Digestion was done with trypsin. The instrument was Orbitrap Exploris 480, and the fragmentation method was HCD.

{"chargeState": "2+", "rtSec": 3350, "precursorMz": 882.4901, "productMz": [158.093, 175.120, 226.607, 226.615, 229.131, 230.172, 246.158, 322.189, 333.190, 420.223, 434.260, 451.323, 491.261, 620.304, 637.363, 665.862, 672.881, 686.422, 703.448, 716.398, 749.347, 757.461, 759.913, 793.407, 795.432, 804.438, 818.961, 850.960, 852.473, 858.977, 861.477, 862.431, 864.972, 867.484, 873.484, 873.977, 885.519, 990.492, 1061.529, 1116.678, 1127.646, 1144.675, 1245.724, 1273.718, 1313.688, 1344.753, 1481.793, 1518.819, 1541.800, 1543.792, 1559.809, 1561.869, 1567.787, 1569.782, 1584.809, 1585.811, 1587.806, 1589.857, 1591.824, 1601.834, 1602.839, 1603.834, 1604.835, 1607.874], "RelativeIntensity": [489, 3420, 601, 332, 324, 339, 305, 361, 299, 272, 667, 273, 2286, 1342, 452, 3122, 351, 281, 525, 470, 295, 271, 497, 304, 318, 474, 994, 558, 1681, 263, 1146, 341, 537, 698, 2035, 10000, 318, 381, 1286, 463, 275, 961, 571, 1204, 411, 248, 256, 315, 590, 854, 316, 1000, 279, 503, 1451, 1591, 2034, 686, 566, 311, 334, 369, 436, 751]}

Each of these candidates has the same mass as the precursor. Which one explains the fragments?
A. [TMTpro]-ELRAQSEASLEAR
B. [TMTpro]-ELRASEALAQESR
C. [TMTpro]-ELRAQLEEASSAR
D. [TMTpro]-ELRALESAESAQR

C, namely [TMTpro]-ELRAQLEEASSAR.

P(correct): 99%
Explained peaks: y1 (175.120); y2 (246.158); y3 (333.190); y4 (420.223); y5 (491.261); y6 (620.304); y7 (749.347); y8 (862.431); y9 (990.492); y10 (1061.529); y12²⁺ (665.862); b1 (434.260); b3 (703.448); b7 (1144.675); b8 (1273.718); b8²⁺ (637.363); b9 (1344.753); b9²⁺ (672.881); b10²⁺ (716.398); b11 (1518.819); b11²⁺ (759.913); b12 (1589.857); b12²⁺ (795.432); y1-NH3 (158.093); y2-NH3 (229.131); y12-NH3 (1313.688); b3-NH3 (686.422); b4-NH3 (757.461); b5-NH3 (885.519); b7-NH3 (1127.646); a7 (1116.678); a8 (1245.724); a12 (1561.869); precursor-H2O²⁺ (873.484); precursor-NH3²⁺ (873.977)